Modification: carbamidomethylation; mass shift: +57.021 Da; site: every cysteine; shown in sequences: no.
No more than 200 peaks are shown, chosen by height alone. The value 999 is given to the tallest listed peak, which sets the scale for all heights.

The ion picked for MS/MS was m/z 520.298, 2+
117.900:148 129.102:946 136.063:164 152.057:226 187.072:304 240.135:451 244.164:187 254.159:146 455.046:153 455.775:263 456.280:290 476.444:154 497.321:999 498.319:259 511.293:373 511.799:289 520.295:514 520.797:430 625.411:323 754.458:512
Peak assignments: 129.10 -> y1-H2O, 187.07 -> b2, 244.16 -> y2, 254.16 -> internal-PR, 455.78 -> y8++, 456.28 -> y8++ iso1, 497.32 -> y4, 498.32 -> y4 iso1, 511.29 -> precursor-H2O++, 511.80 -> precursor-H2O++ iso1, 520.30 -> precursor++, 520.80 -> precursor++ iso1, 625.41 -> y5, 754.46 -> y6
Possible peptides:
1. EGVEKPRPK (confidence 99%)
Modifications: none
Chemical formula: C45H78N14O14
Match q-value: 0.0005
Order not fixed by the main ion series: P6-R7, P8-K9

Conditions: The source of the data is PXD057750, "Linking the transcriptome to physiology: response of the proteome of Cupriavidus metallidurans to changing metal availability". The sample was obtained from Cupriavidus metallidurans CH34. The sample: medium: Tris-buffered mineral salt medium with sodium gluconate. Digestion protease: trypsin. Mass spectrometer Orbitrap Exploris 480, fragmentation HCD.